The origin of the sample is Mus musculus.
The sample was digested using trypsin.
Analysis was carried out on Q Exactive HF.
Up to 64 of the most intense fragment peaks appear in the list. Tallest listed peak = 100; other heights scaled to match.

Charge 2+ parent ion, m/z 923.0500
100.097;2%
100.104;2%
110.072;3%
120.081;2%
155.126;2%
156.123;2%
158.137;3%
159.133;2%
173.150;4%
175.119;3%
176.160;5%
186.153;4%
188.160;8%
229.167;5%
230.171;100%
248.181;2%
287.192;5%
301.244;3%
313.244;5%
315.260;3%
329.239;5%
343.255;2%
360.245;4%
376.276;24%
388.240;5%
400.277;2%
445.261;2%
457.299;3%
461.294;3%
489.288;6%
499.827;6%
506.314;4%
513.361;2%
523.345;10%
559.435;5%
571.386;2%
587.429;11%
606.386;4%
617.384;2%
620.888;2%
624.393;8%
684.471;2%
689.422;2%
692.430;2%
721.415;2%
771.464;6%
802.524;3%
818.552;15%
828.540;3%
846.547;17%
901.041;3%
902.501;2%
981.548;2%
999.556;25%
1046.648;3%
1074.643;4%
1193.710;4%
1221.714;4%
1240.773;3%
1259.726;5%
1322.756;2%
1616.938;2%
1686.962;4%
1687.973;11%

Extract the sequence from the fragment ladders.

The uncharged mass of the precursor at m/z 923.0500 (2+) is 1844.085 Da.

From a start of water plus a proton (19.018), the y ions read from the C-terminal end:
y1 376.276: +357.258 = K(+229.16)
y2 523.345: +147.069 = F
y3 624.393: +101.048 = T
y4 771.464: +147.071 = F
y5 902.501: +131.037 = M
y6 999.556: +97.055 = P
Gap between the last y ion and the whole peptide (MH+): 845.54 = an open gap

b ladder, read from the N-terminal end, beginning with a proton (1.007):
b1 287.192: +286.185 = G with the terminal +229.16
b2 388.240: +101.048 = T
b3 489.288: +101.048 = T
b4 846.547: +357.259 = K(+229.16)
b6 1074.643: +228.096 = a gap consistent with D + L/I, or E + V, or M + P, or N + N
b7 1221.714: +147.071 = F
b8 1322.756: +101.042 = T
The whole peptide (MH+ - H2O) lies 504.33 above the last b ion, matching a gap consistent with F + K(+229.16)

Result: (+229.16)-GTTK(+229.16)PMFTFK(+229.16), 1844.084 Da (calculated).

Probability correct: 0.99
Matched peaks: 120.081 is F immonium | 230.171 is intact tag | 287.192 is b1 | 360.245 is a2 | 376.276 is y1 | 388.240 is b2 | 461.294 is a3 | 489.288 is b3 | 506.314 is y2-NH3 | 523.345 is y2 | 606.386 is y3-H2O | 624.393 is y3 | 771.464 is y4 | 818.552 is a4 | 828.540 is b4-H2O | 846.547 is b4 | 902.501 is y5 | 981.548 is y6-H2O | 999.556 is y6 | 1046.648 is a6 | 1074.643 is b6 | 1193.710 is a7 | 1221.714 is b7 | 1322.756 is b8